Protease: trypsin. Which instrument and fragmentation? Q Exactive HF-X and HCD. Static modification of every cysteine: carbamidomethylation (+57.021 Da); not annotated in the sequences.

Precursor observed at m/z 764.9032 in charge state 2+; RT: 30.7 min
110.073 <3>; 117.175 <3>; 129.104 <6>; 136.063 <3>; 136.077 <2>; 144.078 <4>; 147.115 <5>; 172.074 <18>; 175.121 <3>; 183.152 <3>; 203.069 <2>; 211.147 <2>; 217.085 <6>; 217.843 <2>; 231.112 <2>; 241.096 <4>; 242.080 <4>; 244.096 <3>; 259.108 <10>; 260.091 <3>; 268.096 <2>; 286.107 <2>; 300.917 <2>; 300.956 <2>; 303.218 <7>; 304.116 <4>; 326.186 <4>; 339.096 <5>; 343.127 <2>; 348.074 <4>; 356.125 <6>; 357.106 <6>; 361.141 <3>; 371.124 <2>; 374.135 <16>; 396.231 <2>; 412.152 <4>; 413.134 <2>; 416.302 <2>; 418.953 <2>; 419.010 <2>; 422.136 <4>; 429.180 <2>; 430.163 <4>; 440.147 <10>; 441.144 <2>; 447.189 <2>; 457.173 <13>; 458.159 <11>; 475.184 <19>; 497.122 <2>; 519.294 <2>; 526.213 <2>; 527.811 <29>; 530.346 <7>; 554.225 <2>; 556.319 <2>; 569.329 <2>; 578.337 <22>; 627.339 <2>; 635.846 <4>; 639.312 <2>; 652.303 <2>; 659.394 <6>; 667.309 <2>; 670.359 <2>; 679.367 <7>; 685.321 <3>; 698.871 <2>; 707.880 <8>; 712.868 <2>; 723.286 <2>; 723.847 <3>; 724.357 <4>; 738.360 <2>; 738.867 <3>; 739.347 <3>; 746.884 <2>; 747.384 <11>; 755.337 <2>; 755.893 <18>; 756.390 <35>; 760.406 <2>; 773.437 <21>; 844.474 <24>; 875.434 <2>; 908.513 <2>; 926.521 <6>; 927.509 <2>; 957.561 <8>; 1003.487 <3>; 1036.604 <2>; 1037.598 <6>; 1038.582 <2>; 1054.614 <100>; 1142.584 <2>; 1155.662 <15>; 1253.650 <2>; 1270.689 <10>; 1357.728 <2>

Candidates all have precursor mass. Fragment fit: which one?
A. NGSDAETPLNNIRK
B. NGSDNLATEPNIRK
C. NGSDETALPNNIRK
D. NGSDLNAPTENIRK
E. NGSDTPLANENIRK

The answer is E, NGSDTPLANENIRK.

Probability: 99%
Fragment matches:
y1-H2O 129.10
a2 144.08
y1 147.12
b2 172.07
internal PL-CO 183.15
internal SD 203.07
internal PL 211.15
internal DT 217.09
a3 231.11
b3-H2O 241.10
b3-NH3 242.08
internal NE 244.10
b3 259.11
internal GSD 260.09
internal SDT-H2O 286.11
y2 303.22
internal SDT 304.12
b4-H2O 356.13
b4-NH3 357.11
internal GSDT 361.14
b4 374.14
internal PLAN 396.23
y3 416.30
internal ANEN 429.18
a5 447.19
b5-H2O 457.17
b5-NH3 458.16
b5 475.18
y9-NH3^2 519.29
y9^2 527.81
y4 530.35
b6-H2O 554.23
y10-H2O^2 569.33
y10^2 578.34
y11-NH3^2 627.34
y11^2 635.85
y5 659.39
b7-H2O 667.31
y12-H2O^2 670.36
y12^2 679.37
b7 685.32
y13-H2O^2 698.87
y13^2 707.88
b8-H2O 738.36
parent-H2O^2 755.89
parent-NH3^2 756.39
y6 773.44
y7 844.47
y8 957.56
y9-H2O 1036.60
y9-NH3 1037.60
y9 1054.61
y10 1155.66
y11-NH3 1253.65
y11 1270.69
y12 1357.73